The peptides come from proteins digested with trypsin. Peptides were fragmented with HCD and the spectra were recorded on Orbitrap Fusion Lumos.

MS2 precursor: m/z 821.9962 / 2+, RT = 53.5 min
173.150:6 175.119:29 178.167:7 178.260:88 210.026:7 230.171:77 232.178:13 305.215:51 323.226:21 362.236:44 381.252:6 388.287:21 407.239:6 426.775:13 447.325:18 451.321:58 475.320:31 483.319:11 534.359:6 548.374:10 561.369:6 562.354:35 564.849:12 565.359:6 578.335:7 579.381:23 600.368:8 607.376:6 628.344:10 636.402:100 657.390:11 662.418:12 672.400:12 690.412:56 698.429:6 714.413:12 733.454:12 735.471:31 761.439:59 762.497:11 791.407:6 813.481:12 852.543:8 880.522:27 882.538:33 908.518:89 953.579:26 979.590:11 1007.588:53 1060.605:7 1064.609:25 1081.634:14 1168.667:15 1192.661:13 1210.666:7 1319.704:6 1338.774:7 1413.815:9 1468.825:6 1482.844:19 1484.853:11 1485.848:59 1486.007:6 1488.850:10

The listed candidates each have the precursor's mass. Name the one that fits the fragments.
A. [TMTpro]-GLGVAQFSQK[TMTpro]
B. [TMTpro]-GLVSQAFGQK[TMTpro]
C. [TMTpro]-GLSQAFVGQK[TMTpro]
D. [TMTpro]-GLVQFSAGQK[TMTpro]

The answer is C.

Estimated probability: 99%
Explained peaks: 305.215 cleaved tag, 362.236 b1, 447.325 a2, 451.321 y1, 475.320 b2, 534.359 a3, 561.369 y2-H2O, 562.354 b3, 579.381 y2, 636.402 y3, 662.418 a4, 672.400 b4-H2O, 690.412 b4, 735.471 y4, 813.481 parent-NH3²⁺, 880.522 a6, 882.538 y5, 908.518 b6, 953.579 y6, 979.590 a7, 1007.588 b7, 1064.609 b8, 1081.634 y7, 1168.667 y8, 1192.661 b9